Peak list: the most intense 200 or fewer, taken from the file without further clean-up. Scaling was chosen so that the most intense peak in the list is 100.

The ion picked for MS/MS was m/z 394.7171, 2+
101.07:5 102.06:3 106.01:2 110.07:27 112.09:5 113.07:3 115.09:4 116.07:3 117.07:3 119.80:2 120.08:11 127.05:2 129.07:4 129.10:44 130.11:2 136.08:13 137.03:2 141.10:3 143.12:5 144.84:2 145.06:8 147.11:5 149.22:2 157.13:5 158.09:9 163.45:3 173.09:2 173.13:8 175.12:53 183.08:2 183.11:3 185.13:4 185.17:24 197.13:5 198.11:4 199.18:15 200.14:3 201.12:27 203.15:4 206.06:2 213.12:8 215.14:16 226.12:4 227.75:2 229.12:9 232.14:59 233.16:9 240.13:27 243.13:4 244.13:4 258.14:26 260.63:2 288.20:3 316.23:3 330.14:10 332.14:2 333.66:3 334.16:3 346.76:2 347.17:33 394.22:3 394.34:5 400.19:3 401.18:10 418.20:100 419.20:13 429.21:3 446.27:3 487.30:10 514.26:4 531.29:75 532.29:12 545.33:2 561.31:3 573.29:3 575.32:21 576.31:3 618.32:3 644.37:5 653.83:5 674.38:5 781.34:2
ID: SGLLAGDR (55%) or GSLLAN[Deamidated]GR (25%) or anything else (20%)
More than one peptide fits the precursor and some of the fragments.
Precursor neutral mass: 787.420 Da
Marked peaks under the best match: y4 418.20; y5 531.29; y1 175.12; y3 347.17; b3-H2O 240.13; b3 258.14; y4 isotope 419.20; y5 isotope 532.29; y4-NH3 401.18; y3-NH3 330.14; y1-NH3 158.09; b2 145.06; int AG-CO 101.07; int LA-CO 157.13; y6 644.37; imm R-NH3 112.09; int LA 185.13; int AG 129.07; y5-NH3 514.26; a2 117.07; y4-H2O 400.19; b2-H2O 127.05

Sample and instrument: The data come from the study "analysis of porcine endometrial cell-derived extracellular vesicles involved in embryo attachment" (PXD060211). Sample species: Sus scrofa domesticus. Conditions of this sample: strain: primary endometrial cells; material: extracellular vesicles from cell culture medium; medium: DMEM without fetal bovine serum. Enzyme: trypsin. MS used: Q Exactive.